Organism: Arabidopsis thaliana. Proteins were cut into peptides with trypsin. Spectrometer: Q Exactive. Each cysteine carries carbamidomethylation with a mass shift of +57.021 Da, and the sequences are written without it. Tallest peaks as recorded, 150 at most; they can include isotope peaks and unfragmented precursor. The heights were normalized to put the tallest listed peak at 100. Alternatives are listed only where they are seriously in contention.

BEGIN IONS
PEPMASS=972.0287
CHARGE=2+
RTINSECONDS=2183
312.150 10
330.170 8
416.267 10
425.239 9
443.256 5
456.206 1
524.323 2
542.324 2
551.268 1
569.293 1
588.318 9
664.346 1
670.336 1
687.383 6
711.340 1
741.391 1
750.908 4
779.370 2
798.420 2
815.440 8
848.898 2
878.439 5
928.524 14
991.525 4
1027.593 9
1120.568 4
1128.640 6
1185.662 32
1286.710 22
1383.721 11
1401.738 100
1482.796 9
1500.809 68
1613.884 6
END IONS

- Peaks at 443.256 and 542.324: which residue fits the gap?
  The spacing comes out at 99.068. That corresponds to valine (V), residue mass 99.068.

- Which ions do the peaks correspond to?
  y4+ (416.27), y6+ +GD (588.32), y7+ +V (687.38), y8+ +Q (815.44), y9+ +L (928.52), y10+ +V (1027.59), y11+ +T (1128.64), y12+ +G (1185.66), y13+ +T (1286.71), y14+ +N[+0.9840] (1401.74), y15+ +V (1500.81), y15++ (750.91), y16+ +I (1613.88), b3+ +EVT (330.17), b4+ +I (443.26), b5+ +V (542.32), y8-NH3+ (798.42), y14-H2O+ (1383.72), y15-H2O+ (1482.80), b4-H2O+ (425.24)

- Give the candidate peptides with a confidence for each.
  EVTIVN[+0.9840]TGTVLQVGDGIAR
How sure: 0.99

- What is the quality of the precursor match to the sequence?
  The theoretical m/z is 972.0258, which gives an error of +2.9 ppm.

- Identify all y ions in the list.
  y4, y6, y7, y8, y9, y10, y11, y12, y13, y14, y15 and y16.